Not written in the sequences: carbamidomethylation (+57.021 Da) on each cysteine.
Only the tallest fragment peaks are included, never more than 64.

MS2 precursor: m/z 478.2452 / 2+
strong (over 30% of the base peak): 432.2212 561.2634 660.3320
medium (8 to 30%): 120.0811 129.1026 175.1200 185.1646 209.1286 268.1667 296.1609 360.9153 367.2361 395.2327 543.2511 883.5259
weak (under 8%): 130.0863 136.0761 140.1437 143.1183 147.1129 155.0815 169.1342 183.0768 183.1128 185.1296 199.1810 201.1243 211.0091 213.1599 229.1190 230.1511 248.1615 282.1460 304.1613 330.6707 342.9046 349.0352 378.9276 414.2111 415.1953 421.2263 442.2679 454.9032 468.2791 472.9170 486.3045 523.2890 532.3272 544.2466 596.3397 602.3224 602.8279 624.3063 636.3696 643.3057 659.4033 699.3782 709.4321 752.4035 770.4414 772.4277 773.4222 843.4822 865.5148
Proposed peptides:
1) [-17.0265]-QAIVEQER: 0.99
Error: -1.3 ppm
Share of listed intensity explained: 59%
Observed mass: 954.476 Da
Order not fixed by the main ion series: Q1-A2
Assigned peaks: y1 +R (175.1200); y2 +E (304.1613); y3 +Q (432.2212); y4 +E (561.2634); y5 +V (660.3320); y5^2 (330.6707); y6 +I (773.4222); b2 +[-17.0265]-QA (183.0768); b3 +I (296.1609); b4 +V (395.2327); y3-18 (414.2111); y3-17 (415.1953); y4-18 (543.2511); y5-17 (643.3057); a2 (155.0815); a3 (268.1667); a4 (367.2361); AI internal (185.1296); IV-28 internal (185.1646); VE-28 internal (201.1243); IV internal (213.1599); VE internal (229.1190)

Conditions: Enzyme: trypsin. Instrument used: LTQ Orbitrap Elite. Fragmentation used: HCD.